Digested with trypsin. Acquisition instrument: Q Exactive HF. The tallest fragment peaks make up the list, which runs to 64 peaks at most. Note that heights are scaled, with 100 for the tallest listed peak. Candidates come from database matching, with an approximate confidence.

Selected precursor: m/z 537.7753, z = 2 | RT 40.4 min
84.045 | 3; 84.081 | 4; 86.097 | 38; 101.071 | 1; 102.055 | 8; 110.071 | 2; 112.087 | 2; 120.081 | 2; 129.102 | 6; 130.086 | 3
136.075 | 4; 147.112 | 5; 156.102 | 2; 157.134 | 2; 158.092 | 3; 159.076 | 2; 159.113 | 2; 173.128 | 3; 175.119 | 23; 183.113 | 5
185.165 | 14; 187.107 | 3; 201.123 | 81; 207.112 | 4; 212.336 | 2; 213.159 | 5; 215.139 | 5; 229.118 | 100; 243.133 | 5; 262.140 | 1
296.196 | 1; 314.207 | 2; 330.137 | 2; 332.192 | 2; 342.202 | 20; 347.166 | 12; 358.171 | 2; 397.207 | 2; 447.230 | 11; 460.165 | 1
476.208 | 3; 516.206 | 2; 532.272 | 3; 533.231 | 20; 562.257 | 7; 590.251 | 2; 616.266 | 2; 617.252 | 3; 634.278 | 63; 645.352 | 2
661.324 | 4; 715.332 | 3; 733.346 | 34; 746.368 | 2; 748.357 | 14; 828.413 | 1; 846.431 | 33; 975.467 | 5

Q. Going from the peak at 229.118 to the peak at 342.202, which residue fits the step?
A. A difference of 113.084 is observed; it matches leucine or isoleucine (L/I), residue mass 113.084.

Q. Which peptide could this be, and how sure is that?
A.
#1 VELVTGEGDR	0.99

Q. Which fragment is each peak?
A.
  229.12 b2
  201.12 a2
  634.28 y6
  86.10 Imm-L/I
  733.35 y7
  846.43 y8
  175.12 y1
  533.23 y5
  342.20 b3
  185.17 internal-LV-28
  347.17 y3
  102.06 Imm-E
  975.47 y9
  243.13 internal-EL
  213.16 internal-LV
  215.14 internal-EL-28
  158.09 y1-17
  84.05 Imm-E-18
  476.21 y4
  617.25 y6-17
  715.33 y7-18
  112.09 Imm-R-17
  616.27 y6-18
  159.08 internal-TG
  516.21 y5-17
  330.14 y3-17
  314.21 a3
  358.17 y7-18^2
  828.41 y8-18